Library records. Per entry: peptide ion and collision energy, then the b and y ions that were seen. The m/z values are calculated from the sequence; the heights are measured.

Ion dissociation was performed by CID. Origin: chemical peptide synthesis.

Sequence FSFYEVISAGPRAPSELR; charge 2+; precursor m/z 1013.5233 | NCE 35
ion 1738.844: 1.00 = b16+, ion 676.886: 0.50 = y13++, ion 672.367: 0.24 = y6+, ion 601.330: 0.23 = y5+, ion 1851.928: 0.22 = b17+, ion 1354.679: 0.20 = b12+, ion 982.543: 0.20 = y9+, ion 896.473: 0.18 = y16++, ion 1425.716: 0.15 = b13+, ion 288.203: 0.13 = y2+
ion 627.352: 0.10 = y12++, ion 973.467: 0.09 = b8+, ion 527.294: 0.09 = y10++, ion 773.350: 0.08 = b6+, ion 886.435: 0.06 = b7+, ion 925.521: 0.05 = y8+, ion 570.810: 0.05 = y11++, ion 741.407: 0.05 = y14++, ion 939.989: 0.05 = y17++, ion 1609.801: 0.05 = b15+
ion 674.282: 0.05 = b5+, ion 1140.612: 0.05 = y11+, ion 504.278: 0.04 = y4+, ion 677.843: 0.04 = b12++, ion 1053.580: 0.04 = y10+, ion 1101.525: 0.04 = b10+, ion 1253.696: 0.04 = y12+, ion 491.775: 0.04 = y9++, ion 926.467: 0.03 = b17++, ion 869.925: 0.02 = b16++
ion 382.176: 0.02 = b3+, ion 828.469: 0.02 = y7+, ion 1044.504: 0.02 = b9+, ion 545.239: 0.02 = b4+, ion 1352.765: 0.02 = y13+, ion 1481.807: 0.01 = y14+, ion 805.404: 0.01 = b15++, ion 1198.578: 0.01 = b11+, ion 713.362: 0.01 = b13++, ion 417.246: 0.01 = y3+
ion 1522.769: 0.01 = b14+, ion 1791.939: 0.01 = y16+

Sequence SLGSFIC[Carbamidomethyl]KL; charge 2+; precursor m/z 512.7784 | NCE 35
ion 824.433: 1.00 = y7+, ion 447.231: 0.62 = b8++, ion 893.455: 0.21 = b8+, ion 420.228: 0.18 = y3+, ion 201.123: 0.18 = b2+, ion 680.380: 0.17 = y5+, ion 533.312: 0.16 = y4+, ion 765.360: 0.14 = b7+, ion 260.197: 0.10 = y2+, ion 767.412: 0.09 = y6+
ion 605.329: 0.08 = b6+, ion 412.720: 0.07 = y7++, ion 492.245: 0.06 = b5+, ion 345.177: 0.05 = b4+, ion 469.262: 0.03 = y8++, ion 258.145: 0.03 = b3+, ion 340.694: 0.01 = y5++, ion 384.210: 0.01 = y6++, ion 937.518: 0.01 = y8+, ion 267.159: 0.01 = y4++

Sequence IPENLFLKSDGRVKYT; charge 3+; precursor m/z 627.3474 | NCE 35
ion 883.975: 1.00 = y15++, ion 835.449: 0.37 = y14++, ion 362.211: 0.22 = y6++, ion 583.830: 0.21 = y10++, ion 770.928: 0.20 = y13++, ion 799.457: 0.16 = b14++, ion 657.364: 0.07 = y11++, ion 607.824: 0.06 = b11++, ion 714.382: 0.06 = b6+, ion 925.474: 0.05 = y8+
ion 567.314: 0.05 = b5+, ion 723.415: 0.05 = y6+, ion 527.288: 0.05 = y9++, ion 579.314: 0.05 = b10++, ion 827.466: 0.05 = b7+, ion 1157.620: 0.05 = b10+, ion 880.988: 0.04 = b15++, ion 713.906: 0.03 = y12++, ion 283.129: 0.03 = y2+, ion 454.230: 0.03 = b4+
ion 463.241: 0.03 = y8++, ion 838.442: 0.02 = y7+, ion 735.409: 0.02 = b13++, ion 211.144: 0.02 = b2+, ion 340.187: 0.02 = b3+, ion 411.224: 0.02 = y3+, ion 510.292: 0.01 = y4+, ion 955.561: 0.01 = b8+, ion 1053.569: 0.01 = y9+, ion 419.725: 0.01 = y7++
ion 685.875: 0.01 = b12++, ion 1042.593: 0.01 = b9+, ion 333.700: 0.01 = y5++, ion 1313.721: 0.01 = y11+, ion 1166.653: 0.01 = y10+, ion 666.393: 0.01 = y5+, ion 1370.743: 0.01 = b12+, ion 206.116: 0.01 = y3++, ion 1214.642: 0.01 = b11+, ion 1426.805: 0.01 = y12+

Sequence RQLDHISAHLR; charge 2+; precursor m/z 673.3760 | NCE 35
ion 833.474: 1.00 = y7+, ion 513.278: 0.84 = b4+, ion 496.299: 0.12 = y4+, ion 586.320: 0.10 = b10++, ion 1171.633: 0.09 = b10+, ion 1189.644: 0.07 = y10+, ion 529.778: 0.05 = b9++, ion 921.490: 0.05 = b8+, ion 650.337: 0.05 = b5+, ion 583.331: 0.04 = y5+
ion 763.421: 0.03 = b6+, ion 948.501: 0.03 = y8+, ion 595.325: 0.03 = y10++, ion 1061.585: 0.03 = y9+, ion 696.415: 0.03 = y6+, ion 1058.549: 0.03 = b9+, ion 398.251: 0.02 = b3+, ion 425.262: 0.02 = y3+, ion 850.453: 0.01 = b7+, ion 417.241: 0.01 = y7++
ion 285.167: 0.01 = b2+, ion 288.203: 0.01 = y2+, ion 531.296: 0.01 = y9++, ion 461.249: 0.01 = b8++, ion 382.214: 0.01 = b6++, ion 348.711: 0.01 = y6++, ion 325.672: 0.01 = b5++, ion 292.169: 0.01 = y5++

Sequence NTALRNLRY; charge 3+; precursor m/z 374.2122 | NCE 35
ion 453.269: 1.00 = y7++, ion 417.751: 0.17 = y6++, ion 216.098: 0.15 = b2+, ion 503.793: 0.15 = y8++, ion 361.209: 0.03 = y5++, ion 287.135: 0.02 = b3+, ion 182.081: 0.02 = y1+, ion 338.182: 0.01 = y2+, ion 565.309: 0.01 = y4+, ion 278.664: 0.01 = b5++
ion 283.158: 0.01 = y4++, ion 451.266: 0.01 = y3+, ion 392.227: 0.01 = b7++, ion 226.137: 0.01 = y3++, ion 400.219: 0.01 = b4+, ion 556.320: 0.01 = b5+, ion 670.363: 0.01 = b6+

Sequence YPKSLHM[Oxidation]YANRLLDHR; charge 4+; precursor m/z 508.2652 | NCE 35
ion 312.178: 1.00 = y2+, ion 622.997: 0.63 = y15+++, ion 652.830: 0.32 = y10++, ion 653.373: 0.32 = y5+, ion 590.646: 0.28 = y14+++, ion 579.312: 0.24 = y9++, ion 437.218: 0.19 = b7++, ion 427.205: 0.18 = y3+, ion 619.314: 0.18 = b15+++, ion 435.556: 0.16 = y10+++
ion 363.700: 0.16 = b6++, ion 481.242: 0.16 = y11+++, ion 547.947: 0.14 = y13+++, ion 175.119: 0.12 = y1+, ion 497.591: 0.12 = b12+++, ion 497.781: 0.12 = y8++, ion 726.393: 0.10 = b6+, ion 821.418: 0.09 = y13++, ion 476.250: 0.08 = b4+, ion 589.334: 0.07 = b5+
ion 611.290: 0.07 = b10++, ion 261.123: 0.06 = b2+, ion 859.938: 0.05 = b14++, ion 721.359: 0.05 = y11++, ion 535.285: 0.05 = b13+++, ion 518.750: 0.04 = b8++, ion 462.262: 0.04 = y7++, ion 689.340: 0.03 = b11++, ion 295.171: 0.03 = b5++, ion 994.554: 0.03 = y8+
ion 327.190: 0.02 = y5++, ion 389.218: 0.02 = b3+, ion 540.289: 0.02 = y4+, ion 802.424: 0.01 = b13++, ion 346.169: 0.01 = b8+++, ion 386.544: 0.01 = y9+++, ion 332.190: 0.01 = y8+++, ion 214.106: 0.01 = y3++, ion 809.474: 0.01 = y6+, ion 885.465: 0.01 = y14++
ion 270.496: 0.01 = y6+++, ion 308.510: 0.01 = y7+++, ion 195.113: 0.01 = b3++, ion 873.429: 0.01 = b7+, ion 218.462: 0.01 = y5+++, ion 923.517: 0.01 = y7+, ion 180.768: 0.01 = y4+++, ion 933.991: 0.01 = y15++, ion 928.467: 0.01 = b15++, ion 1036.492: 0.01 = b8+

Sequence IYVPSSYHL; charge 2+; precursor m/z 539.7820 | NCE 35
ion 703.341: 1.00 = y6+, ion 277.155: 0.57 = b2+, ion 376.223: 0.39 = b3+, ion 802.409: 0.38 = y7+, ion 401.708: 0.12 = y7++, ion 474.235: 0.10 = b8++, ion 483.240: 0.04 = y8++, ion 947.462: 0.03 = b8+, ion 352.174: 0.02 = y6++, ion 606.288: 0.01 = y5+
ion 965.473: 0.01 = y8+, ion 432.224: 0.01 = y3+, ion 647.340: 0.01 = b6+, ion 519.256: 0.01 = y4+, ion 269.161: 0.01 = y2+, ion 260.132: 0.01 = y4++, ion 560.308: 0.01 = b5+, ion 810.403: 0.01 = b7+

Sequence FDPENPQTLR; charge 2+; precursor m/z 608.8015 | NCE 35
ion 477.754: 1.00 = y8++, ion 954.500: 0.07 = y8+, ion 728.405: 0.05 = y6+, ion 614.362: 0.03 = y5+, ion 263.103: 0.02 = b2+, ion 535.267: 0.02 = y9++, ion 489.198: 0.02 = b4+, ion 389.251: 0.01 = y3+, ion 603.241: 0.01 = b5+, ion 857.448: 0.01 = y7+
ion 828.352: 0.01 = b7+, ion 1042.484: 0.01 = b9+, ion 288.203: 0.01 = y2+, ion 517.309: 0.01 = y4+, ion 929.400: 0.01 = b8+, ion 175.119: 0.01 = y1+, ion 700.294: 0.01 = b6+, ion 360.155: 0.01 = b3+, ion 1069.527: 0.01 = y9+, ion 429.227: 0.01 = y7++

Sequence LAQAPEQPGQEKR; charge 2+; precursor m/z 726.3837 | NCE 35
ion 1068.543: 1.00 = y9+, ion 714.389: 0.53 = y6+, ion 534.775: 0.26 = y9++, ion 570.294: 0.20 = y10++, ion 1139.580: 0.17 = y10+, ion 313.187: 0.15 = b3+, ion 842.448: 0.14 = y7+, ion 669.842: 0.13 = y12++, ion 634.323: 0.13 = y11++, ion 384.224: 0.12 = b4+
ion 303.214: 0.07 = y2+, ion 1149.553: 0.06 = b11+, ion 610.320: 0.05 = b6+, ion 738.378: 0.05 = b7+, ion 971.490: 0.04 = y8+, ion 617.337: 0.04 = y5+, ion 432.257: 0.04 = y3+, ion 1277.648: 0.02 = b12+, ion 1020.511: 0.02 = b10+, ion 560.315: 0.01 = y4+
ion 421.728: 0.01 = y7++, ion 639.328: 0.01 = b12++, ion 1267.639: 0.01 = y11+, ion 892.452: 0.01 = b9+, ion 481.277: 0.01 = b5+, ion 486.249: 0.01 = y8++, ion 835.431: 0.01 = b8+, ion 1338.676: 0.01 = y12+, ion 357.698: 0.01 = y6++

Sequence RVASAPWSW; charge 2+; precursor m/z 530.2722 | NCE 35
ion 855.447: 1.00 = b8+, ion 485.283: 0.89 = b5+, ion 575.261: 0.67 = y4+, ion 205.097: 0.50 = y1+, ion 768.415: 0.24 = b7+, ion 292.129: 0.22 = y2+, ion 428.227: 0.17 = b8++, ion 414.246: 0.13 = b4+, ion 804.367: 0.05 = y7+, ion 256.177: 0.05 = b2+
ion 327.214: 0.04 = b3+, ion 478.208: 0.04 = y3+, ion 646.298: 0.03 = y5+, ion 733.330: 0.02 = y6+, ion 582.336: 0.02 = b6+, ion 243.145: 0.01 = b5++, ion 903.436: 0.01 = y8+

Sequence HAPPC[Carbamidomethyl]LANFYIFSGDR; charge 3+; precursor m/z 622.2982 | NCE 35
ion 504.740: 1.00 = b9++, ion 759.864: 0.78 = b13++, ion 581.268: 0.76 = y5+, ion 642.813: 0.69 = b11++, ion 586.271: 0.67 = b10++, ion 716.348: 0.54 = b12++, ion 857.415: 0.47 = y7+, ion 694.352: 0.46 = y6+, ion 347.167: 0.36 = y3+, ion 434.199: 0.34 = y4+
ion 563.240: 0.17 = b5+, ion 374.184: 0.16 = b7++, ion 338.665: 0.15 = b6++, ion 559.767: 0.13 = y9++, ion 747.361: 0.10 = b7+, ion 1008.472: 0.09 = b9+, ion 1004.484: 0.09 = y8+, ion 1118.526: 0.08 = y9+, ion 429.211: 0.08 = y7++, ion 861.404: 0.08 = b8+
ion 676.324: 0.08 = b6+, ion 431.205: 0.06 = b8++, ion 1171.535: 0.06 = b10+, ion 595.285: 0.06 = y10++, ion 788.374: 0.06 = b14++, ion 502.745: 0.05 = y8++, ion 845.888: 0.05 = b15++, ion 290.146: 0.03 = y2+, ion 828.896: 0.03 = y14++, ion 780.369: 0.02 = y13++
ion 291.138: 0.02 = y5++, ion 282.123: 0.02 = b5++, ion 651.828: 0.01 = y11++, ion 209.103: 0.01 = b2+, ion 1284.619: 0.01 = b11+, ion 1189.564: 0.01 = y10+, ion 403.209: 0.01 = b4+, ion 175.119: 0.01 = y1+, ion 864.414: 0.01 = y15++